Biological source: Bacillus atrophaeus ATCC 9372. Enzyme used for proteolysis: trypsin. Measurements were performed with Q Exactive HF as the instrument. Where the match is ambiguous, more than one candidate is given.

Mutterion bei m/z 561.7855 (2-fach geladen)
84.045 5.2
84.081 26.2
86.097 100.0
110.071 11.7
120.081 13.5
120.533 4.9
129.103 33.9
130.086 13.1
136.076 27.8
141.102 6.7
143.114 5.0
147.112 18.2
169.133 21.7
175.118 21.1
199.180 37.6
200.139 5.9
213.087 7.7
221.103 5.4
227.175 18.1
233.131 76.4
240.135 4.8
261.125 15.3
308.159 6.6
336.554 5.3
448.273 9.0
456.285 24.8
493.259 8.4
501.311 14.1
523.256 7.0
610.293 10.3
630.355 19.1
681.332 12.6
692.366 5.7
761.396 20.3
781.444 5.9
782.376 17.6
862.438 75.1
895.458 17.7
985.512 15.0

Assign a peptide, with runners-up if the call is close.
M[+15.9949]ITMENIVR (confidence 0.99)

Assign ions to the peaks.
ion	m/z
imm(L/I)	86.097
a2+	233.131
y7+	862.438
y1+	175.118
y6+	761.396
y5+	630.355
b2+	261.125
y4+	501.311
imm(E-H2O)	84.045
Probably co-isolated: LIITASGGSFR [z=2] - b2+ 227.175, y6+ 610.293, y7+ 681.332, y8+ 782.376, y9+ 895.458